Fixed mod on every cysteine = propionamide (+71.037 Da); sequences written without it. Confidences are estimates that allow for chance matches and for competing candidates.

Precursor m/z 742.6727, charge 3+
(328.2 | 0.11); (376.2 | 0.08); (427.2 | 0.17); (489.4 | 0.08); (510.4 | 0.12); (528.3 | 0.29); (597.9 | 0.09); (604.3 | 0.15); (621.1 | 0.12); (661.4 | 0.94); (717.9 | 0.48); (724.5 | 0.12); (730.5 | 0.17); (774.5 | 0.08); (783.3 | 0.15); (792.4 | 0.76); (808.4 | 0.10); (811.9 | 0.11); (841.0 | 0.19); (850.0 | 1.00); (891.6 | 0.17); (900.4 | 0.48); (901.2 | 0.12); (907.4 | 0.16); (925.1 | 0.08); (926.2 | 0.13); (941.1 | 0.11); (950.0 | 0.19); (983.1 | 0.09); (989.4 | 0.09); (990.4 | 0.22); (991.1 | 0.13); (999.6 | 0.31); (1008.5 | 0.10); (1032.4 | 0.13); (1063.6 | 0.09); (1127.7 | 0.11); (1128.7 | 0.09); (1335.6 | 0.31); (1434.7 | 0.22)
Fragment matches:
y15²⁺	850.0
y6	661.4
y7	792.4
b13²⁺	717.9
y16²⁺	900.4
b12	1335.6
y18²⁺	999.6
b5	528.3
b13	1434.7
y17²⁺	950.0
y15-H2O²⁺	841.0
y8	891.6
b4	427.2
y5	604.3
b14²⁺	783.3
b17²⁺	926.2
b9	1032.4
b5-H2O	510.4
y17-H2O²⁺	941.1
b15²⁺	811.9
b3	328.2
b18²⁺	983.1
y9-NH3	989.4
y11²⁺	597.9
y10	1063.6
y3	376.2
b14-H2O²⁺ or y7-H2O	774.5
y4	489.4
Candidate: VEVVTPEDYMGDVMGDLNSR [very high, 99%]
Modified residues: none | Formula: C93H148N24O35S2 | Monoisotopic mass: 2224.9980 Da | Protein: Elongation factor G (fusA, Q18CF4) | Protein positions: 605-624 | Organism: Clostridioides difficile | Measured neutral mass: 2224.996 Da | Order not shown by the fragments: V1-E2, P6-Y9, G11-D12, S19-R20

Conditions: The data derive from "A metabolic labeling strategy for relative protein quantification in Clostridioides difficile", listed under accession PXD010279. Organism of origin: Clostridioides difficile 630. Experimental condition: strain: 630Δerm; material: cells; extract: cytosolic protein fraction; medium: brain heart infusion (BHI) complex medium; time: late exponential phase; internal standard: 15N-labelled cells grown on 15N-CDCM. Proteins were subjected to digestion with trypsin. Measured on LTQ Orbitrap Velos (CID). Fragment m/z values are accurate only to about 0.5.